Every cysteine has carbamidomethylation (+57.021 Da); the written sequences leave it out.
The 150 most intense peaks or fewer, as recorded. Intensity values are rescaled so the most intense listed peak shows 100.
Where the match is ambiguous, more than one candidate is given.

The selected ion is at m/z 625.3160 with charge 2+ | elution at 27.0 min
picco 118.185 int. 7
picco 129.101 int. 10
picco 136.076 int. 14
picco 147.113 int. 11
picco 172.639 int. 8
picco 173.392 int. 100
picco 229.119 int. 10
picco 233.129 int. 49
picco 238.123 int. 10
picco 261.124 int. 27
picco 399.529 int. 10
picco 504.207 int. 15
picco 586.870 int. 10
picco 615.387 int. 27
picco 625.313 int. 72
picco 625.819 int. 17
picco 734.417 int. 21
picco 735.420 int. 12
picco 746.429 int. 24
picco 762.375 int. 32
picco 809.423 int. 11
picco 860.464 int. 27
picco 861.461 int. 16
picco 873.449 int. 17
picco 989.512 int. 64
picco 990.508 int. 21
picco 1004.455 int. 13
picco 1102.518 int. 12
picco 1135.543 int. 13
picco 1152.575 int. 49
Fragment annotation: 989.51 y9+; 233.13 a2+; 1152.58 y10+; 615.39 y6+; 860.46 y8+; 261.12 b2+; 746.43 y7+; 990.51 y9+ iso1; 861.46 y8+ iso1; 504.21 b4+; 136.08 immonium Y; 1135.54 y10-NH3+; 1004.46 b9+; 147.11 y1+; 129.10 y1-H2O+
Sequence: PYENMGAQLVK
Confidence: 0.99
Not ruled out: none
Elemental formula: C55H88N14O17S; Precursor mass error: +0.2 ppm; Share of listed intensity explained: 52%; Backbone bonds with an ion: 7 of 10; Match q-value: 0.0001; Protein match: Chaperonin GroEL (groEL2, A0A0D8FX83); Taxon: Ferrimicrobium acidiphilum; Precursor neutral mass: 1248.617 Da; Peptide ends: one end was not made by the enzyme

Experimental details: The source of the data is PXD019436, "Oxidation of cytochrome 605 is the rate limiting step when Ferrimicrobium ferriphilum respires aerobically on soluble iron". This one is from Ferrimicrobium acidiphilum DSM 19497. Conditions of this sample: run type: fraction series; strain: DSM 19497; material: cells; fraction: basic reverse phase fraction 08. Protein cleavage by trypsin. Instrument and fragmentation method: Orbitrap Fusion, HCD.